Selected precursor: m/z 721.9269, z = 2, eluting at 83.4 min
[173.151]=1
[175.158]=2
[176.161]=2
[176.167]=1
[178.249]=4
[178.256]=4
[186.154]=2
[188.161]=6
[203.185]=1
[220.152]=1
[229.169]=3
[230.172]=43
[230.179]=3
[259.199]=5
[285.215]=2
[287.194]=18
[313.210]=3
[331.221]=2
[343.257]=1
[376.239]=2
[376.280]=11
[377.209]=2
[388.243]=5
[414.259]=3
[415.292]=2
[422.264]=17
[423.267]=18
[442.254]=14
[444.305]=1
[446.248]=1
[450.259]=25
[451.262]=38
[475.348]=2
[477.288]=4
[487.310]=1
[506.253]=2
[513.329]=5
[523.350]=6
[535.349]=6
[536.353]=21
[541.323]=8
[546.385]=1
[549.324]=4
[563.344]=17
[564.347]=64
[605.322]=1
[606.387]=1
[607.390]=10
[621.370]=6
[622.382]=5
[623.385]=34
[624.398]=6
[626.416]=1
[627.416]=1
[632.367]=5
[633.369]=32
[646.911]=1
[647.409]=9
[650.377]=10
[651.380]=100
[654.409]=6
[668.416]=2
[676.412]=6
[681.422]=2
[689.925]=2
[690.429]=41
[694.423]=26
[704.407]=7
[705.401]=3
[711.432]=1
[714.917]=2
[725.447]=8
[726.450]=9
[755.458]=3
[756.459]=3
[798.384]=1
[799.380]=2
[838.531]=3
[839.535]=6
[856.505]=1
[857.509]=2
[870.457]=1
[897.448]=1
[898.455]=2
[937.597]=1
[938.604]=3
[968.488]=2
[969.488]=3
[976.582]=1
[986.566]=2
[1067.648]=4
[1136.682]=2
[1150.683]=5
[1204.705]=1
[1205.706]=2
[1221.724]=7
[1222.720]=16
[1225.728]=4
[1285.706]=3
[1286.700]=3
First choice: (+229.16)-M(+15.99)EVITTFK(+229.16) - very likely, 90%
Elemental formula: C60[13C]8H113N11[15N]2O18S | Error: +9.4 ppm | Cleavages seen: 7 of 7 | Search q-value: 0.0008 | Protein match: Polysulphide reductase NrfD (Dhaf_4619, B8FXL9) | Location: 1-8 | Protein's organism: Desulfitobacterium hafniense
Explained peaks: 376.280 y1; 523.350 y2; 624.398 y3; 725.447 y4; 838.531 y5; 937.597 y6; 377.209 b1; 506.253 b2; 605.322 b3; 606.387 y3-H2O; 442.254 b2-CH4SO; 541.323 b3-CH4SO; 654.409 b4-CH4SO; 755.458 b5-CH4SO; 856.505 b6-CH4SO; 689.925 precursor-CH4SO++; 230.172 tag ion

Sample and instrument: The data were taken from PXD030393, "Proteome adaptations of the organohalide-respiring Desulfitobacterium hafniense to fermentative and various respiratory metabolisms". Species of origin: Desulfitobacterium hafniense DCB-2. The sample: strain: DCB-2; material: cells; extract: OFF-Gel peptide fraction; fraction: 06. The digestion used trypsin. Acquired on Orbitrap Fusion Lumos with HCD.